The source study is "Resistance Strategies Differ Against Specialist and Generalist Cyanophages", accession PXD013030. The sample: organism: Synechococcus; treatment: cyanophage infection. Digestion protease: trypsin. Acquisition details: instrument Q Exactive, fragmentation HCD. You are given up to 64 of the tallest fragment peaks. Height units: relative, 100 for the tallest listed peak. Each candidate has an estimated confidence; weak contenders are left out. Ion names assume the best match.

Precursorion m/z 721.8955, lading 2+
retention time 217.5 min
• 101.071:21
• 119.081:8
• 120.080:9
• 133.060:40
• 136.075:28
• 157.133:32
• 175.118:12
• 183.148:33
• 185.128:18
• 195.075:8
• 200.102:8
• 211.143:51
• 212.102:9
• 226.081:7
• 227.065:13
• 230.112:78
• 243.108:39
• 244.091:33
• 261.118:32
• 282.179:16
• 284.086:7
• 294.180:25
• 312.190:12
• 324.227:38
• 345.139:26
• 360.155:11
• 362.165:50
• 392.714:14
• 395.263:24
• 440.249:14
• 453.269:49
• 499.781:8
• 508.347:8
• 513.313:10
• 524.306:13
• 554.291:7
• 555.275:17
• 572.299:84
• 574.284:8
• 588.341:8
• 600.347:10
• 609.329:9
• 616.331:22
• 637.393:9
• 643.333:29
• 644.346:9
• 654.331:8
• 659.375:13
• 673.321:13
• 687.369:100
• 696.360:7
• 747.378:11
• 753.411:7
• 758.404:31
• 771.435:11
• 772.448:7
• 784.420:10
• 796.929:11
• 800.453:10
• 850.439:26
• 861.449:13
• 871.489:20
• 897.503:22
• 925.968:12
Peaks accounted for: 687.369 int(PLLEYA); 572.299 y5; 362.165 y3; 453.269 int(PLLE); 133.060 y1; 243.108 y2-H2O; 324.227 int(IPL); 244.091 y2-NH3; 261.118 y2; 157.133 a2; 643.333 y6; 136.075 Y immonium; 345.139 y3-NH3; 294.180 int(PIT-H2O); 395.263 b4; 616.331 int(PLLEY); 101.071 Q immonium; 871.489 b8; 185.128 b2; 555.275 y5-NH3; 282.179 b3; 440.249 int(PITQ); 312.190 int(PIT); 800.453 b7; 637.393 b6; 508.347 b5; 554.291 y5-H2O
Leading candidate: AIPLLEYAPITQN
Confidence in the match: almost certain, 99%
Modified residues: none | Formula: C67H107N15O20 | Calculated monoisotopic mass: 1441.7817 Da | Matched intensity: 60% | Bond coverage: 10 of 12 | Precursor neutral mass: 1441.776 Da | Peptide ends: one end was not made by the enzyme | Order taken from the database: A1-I2, P9-I10